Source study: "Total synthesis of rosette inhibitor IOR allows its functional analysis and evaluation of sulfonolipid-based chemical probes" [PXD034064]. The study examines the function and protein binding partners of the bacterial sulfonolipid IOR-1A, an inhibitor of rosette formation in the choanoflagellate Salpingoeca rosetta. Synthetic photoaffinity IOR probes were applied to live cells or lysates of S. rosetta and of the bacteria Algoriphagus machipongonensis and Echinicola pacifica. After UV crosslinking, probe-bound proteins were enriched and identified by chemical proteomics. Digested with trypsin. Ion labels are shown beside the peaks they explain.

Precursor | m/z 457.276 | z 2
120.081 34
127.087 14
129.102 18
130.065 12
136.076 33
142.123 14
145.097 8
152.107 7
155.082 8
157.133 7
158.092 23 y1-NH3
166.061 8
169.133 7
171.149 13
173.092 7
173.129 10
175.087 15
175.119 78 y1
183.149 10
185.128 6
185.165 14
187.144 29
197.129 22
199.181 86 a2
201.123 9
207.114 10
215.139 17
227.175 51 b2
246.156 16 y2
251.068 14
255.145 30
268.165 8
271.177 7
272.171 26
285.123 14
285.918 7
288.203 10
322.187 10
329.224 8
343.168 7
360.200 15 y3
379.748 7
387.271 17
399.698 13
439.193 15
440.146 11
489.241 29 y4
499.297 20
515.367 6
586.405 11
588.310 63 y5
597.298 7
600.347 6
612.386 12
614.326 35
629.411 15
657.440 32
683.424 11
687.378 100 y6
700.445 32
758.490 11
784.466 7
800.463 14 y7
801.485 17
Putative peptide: LLVVENAR 0.99
Modifications: none
Chemical formula: C40H72N12O12
Calculated mass: 912.5393 Da
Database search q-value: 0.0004
From protein: AH domain-containing protein (PTSG_06318, F2UCK2)
Residues: 368-375
Measured neutral mass: 912.537 Da
Residues the ladder does not order: none